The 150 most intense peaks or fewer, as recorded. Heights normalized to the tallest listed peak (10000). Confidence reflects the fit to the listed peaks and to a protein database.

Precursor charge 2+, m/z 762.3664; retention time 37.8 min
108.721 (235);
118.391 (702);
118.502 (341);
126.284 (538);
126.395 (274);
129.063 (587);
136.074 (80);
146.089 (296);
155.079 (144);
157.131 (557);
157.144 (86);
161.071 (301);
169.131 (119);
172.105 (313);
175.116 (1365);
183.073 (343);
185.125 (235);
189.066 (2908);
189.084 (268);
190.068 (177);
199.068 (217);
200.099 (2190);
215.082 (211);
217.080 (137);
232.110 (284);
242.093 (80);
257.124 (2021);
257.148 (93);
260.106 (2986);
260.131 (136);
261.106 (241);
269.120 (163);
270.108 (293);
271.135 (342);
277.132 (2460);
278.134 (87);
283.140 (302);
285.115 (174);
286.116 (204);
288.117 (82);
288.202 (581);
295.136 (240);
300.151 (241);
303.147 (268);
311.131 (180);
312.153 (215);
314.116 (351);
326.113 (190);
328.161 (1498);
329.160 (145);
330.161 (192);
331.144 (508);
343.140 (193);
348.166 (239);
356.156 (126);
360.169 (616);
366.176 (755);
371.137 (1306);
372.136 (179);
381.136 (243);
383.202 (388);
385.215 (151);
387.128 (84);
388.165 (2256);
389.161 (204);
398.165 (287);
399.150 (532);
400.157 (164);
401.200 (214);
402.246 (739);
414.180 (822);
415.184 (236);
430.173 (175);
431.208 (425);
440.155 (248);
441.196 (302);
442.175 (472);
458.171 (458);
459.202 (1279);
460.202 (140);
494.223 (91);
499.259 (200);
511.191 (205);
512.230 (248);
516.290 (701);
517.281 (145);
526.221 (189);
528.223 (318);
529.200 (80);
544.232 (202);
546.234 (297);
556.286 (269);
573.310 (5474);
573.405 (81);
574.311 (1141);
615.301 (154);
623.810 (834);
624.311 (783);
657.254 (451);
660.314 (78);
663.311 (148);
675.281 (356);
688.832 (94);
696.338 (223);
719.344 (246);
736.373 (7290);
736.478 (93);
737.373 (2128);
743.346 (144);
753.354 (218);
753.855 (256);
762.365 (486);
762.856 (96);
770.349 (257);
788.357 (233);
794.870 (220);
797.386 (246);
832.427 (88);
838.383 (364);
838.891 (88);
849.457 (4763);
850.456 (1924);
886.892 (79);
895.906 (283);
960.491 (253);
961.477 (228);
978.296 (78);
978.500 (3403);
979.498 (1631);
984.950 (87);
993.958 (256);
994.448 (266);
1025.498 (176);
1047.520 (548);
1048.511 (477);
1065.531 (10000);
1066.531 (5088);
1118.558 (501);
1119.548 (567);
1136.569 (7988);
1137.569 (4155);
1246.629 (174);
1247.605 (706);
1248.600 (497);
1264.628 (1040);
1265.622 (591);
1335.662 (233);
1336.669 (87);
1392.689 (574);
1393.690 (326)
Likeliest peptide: MGAQASELYGNNIR
Estimated probability: 99%
PTMs: none
Molecular formula: C63H102N20O22S
Precursor error: -1.0 ppm
Explained intensity: 74%
Backbone bonds with an ion: 12 of 13
From protein: NAD(P) transhydrogenase subunit alpha (Pden_4048, A1B9C0)
Taxon: Paracoccus denitrificans
Neutral mass: 1522.718 Da
Stretches of unproven order: I13-R14
What each peak is: 136.074 Imm-Y, 217.080 internal-SE, 232.110 a3+, 242.093 b3-H2O+, 257.124 internal-GAQ, 260.106 b3+, 270.108 internal-ASE-H2O, 286.116 internal-GNN, 288.117 internal-ASE, 288.202 y2+, 328.161 internal-GAQA, 360.169 a4+, 371.137 b4-NH3+, 385.215 y3-NH3+, 388.165 b4+, 401.200 internal-ASEL, 402.246 y3+, 431.208 a5+, 441.196 b5-H2O+, 442.175 b5-NH3+, 459.202 b5+, 460.202 b5+ isotope, 499.259 y4-NH3+, 516.290 y4+, 528.223 b6-H2O+, 546.234 b6+, 556.286 y5-NH3+, 573.310 y5+, 574.311 y5+ isotope, 623.810 y11-H2O++, 624.311 y11-H2O++ isotope, 675.281 b7+, 719.344 y6-NH3+, 736.373 y6+, 737.373 y6+ isotope, 753.354 prec-H2O++, 753.855 prec-NH3++, 762.365 prec++, 770.349 b8-H2O+, 788.357 b8+, 832.427 y7-NH3+, 849.457 y7+, 850.456 y7+ isotope, 960.491 y8-H2O+, 961.477 y8-NH3+, 978.500 y8+, 979.498 y8+ isotope, 1047.520 y9-H2O+, 1065.531 y9+, 1066.531 y9+ isotope, 1118.558 y10-H2O+, 1119.548 y10-NH3+, 1136.569 y10+, 1137.569 y10+ isotope, 1247.605 y11-NH3+, 1248.600 y11-NH3+ isotope, 1264.628 y11+, 1265.622 y11+ isotope, 1335.662 y12+, 1336.669 y12+ isotope, 1392.689 y13+, 1393.690 y13+ isotope

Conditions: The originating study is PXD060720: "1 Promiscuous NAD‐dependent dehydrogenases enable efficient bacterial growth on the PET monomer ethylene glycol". The sample is from Paracoccus denitrificans SD1. Conditions of this sample: material: cells. The digest was prepared with trypsin. The mass spectrometer used was Orbitrap Exploris 480, with HCD as the fragmentation method.